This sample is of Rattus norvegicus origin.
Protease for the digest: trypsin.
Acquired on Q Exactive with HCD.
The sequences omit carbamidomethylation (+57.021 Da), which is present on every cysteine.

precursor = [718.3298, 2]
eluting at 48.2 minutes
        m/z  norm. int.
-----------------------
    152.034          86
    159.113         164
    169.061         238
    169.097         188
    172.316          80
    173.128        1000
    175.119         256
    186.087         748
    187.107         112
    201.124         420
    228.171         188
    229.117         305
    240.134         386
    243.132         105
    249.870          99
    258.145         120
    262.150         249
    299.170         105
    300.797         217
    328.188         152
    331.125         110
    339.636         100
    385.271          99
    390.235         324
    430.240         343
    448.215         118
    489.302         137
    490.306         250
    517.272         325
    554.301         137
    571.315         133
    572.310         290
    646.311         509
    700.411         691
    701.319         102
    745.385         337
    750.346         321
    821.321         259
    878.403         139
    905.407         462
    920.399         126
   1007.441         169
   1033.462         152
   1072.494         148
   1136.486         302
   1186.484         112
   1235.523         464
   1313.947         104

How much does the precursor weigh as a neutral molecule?
1434.645 Da, calculated as (m/z − 1.00728) × 2.

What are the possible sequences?
1) SISDQCVESPTGR - 0.99

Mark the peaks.
* 175.119 = y1
* 430.240 = y4
* 517.272 = y5
* 646.311 = y6
* 745.385 = y7
* 905.407 = y8
* 1033.462 = y9
* 1235.523 = y11
* 201.124 = b2
* 1186.484 = b11-18
* 173.128 = a2
* 331.125 = int. SDQ

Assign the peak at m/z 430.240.
m/z: 430.240 | Ion: y4 | Description: the last 4 residues (PTGR), charge 1+

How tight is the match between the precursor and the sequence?
We calculate m/z 718.3277, so the error is +2.9 ppm.

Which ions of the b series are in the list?
b2.

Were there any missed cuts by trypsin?
None present.